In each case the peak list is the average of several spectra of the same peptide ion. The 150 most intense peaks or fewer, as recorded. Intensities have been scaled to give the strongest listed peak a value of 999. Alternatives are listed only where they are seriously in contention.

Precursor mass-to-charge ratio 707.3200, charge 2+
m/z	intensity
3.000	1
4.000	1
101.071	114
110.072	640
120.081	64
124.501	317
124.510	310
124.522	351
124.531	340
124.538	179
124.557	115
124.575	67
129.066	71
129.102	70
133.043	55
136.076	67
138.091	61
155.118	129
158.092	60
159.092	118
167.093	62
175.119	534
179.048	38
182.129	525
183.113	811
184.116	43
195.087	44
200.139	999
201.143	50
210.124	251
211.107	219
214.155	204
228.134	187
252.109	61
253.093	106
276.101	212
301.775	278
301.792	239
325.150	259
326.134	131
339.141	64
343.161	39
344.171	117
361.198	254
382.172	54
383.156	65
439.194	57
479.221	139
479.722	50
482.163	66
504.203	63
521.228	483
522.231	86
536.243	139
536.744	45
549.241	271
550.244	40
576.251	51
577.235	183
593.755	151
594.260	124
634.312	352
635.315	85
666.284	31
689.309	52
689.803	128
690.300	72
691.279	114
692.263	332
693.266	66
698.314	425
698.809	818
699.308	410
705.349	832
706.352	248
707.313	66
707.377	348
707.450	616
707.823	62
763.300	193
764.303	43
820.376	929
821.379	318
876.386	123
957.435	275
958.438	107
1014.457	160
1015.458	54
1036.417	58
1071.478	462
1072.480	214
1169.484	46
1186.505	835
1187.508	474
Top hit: QVDGGHDALC[Carbamidomethyl]WR (confidence 0.99)
Elemental formula: C59H88N20O19S
Monoisotopic mass: 1412.6255 Da
Matched intensity: 70%
Backbone bonds with an ion: 10 of 11
Taxon: Escherichia coli
Stretches of unproven order: Q1-V2
Interpreted peaks: a1 (101.071), immonium H (110.072), immonium C(cam) (133.043), y1-17 (158.092), immonium W (159.092), int. GH-28 (167.093), y1 (175.119), int. GH (195.087), a2 (200.139), a2 iso1 (201.143), b2-18 (210.124), b2-17 (211.107), b2 (228.134), int. GGH (252.109), int. HD (253.093), b3-18 (325.150), b3-17 (326.134), b3 (343.161), y2-17 (344.171), y2 (361.198), b4-18 (382.172), b4-17 (383.156), b5-18 (439.194), y7(2+) (479.221), y7(2+) iso1 (479.722), y3-17 (504.203), y3 (521.228), y3 iso1 (522.231), y9(2+) (536.243), y9(2+) iso1 (536.744), b6-18 (576.251), b6-17 (577.235), y10(2+) (593.755), y10(2+) iso1 (594.260), y4 (634.312), y4 iso1 (635.315), b7-18 (691.279), b7-17 (692.263), b7-17 iso1 (693.266), parent-18(2+) (698.314), parent-17(2+) (698.809), parent-17(2+) iso1 (699.308), y5 (705.349), y5 iso1 (706.352), parent(2+) (707.313), parent(2+) iso1 (707.823), b8-17 (763.300), b8-17 iso1 (764.303), y6 (820.376), y6 iso1 (821.379), b9-17 (876.386), y7 (957.435), y7 iso1 (958.438), y8 (1014.457), y8 iso1 (1015.458), b10-17 (1036.417), y9 (1071.478), y9 iso1 (1072.480), y10-17 (1169.484), y10 (1186.505), y10 iso1 (1187.508)

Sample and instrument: Sample origin: Escherichia coli. Fragmentation method: HCD.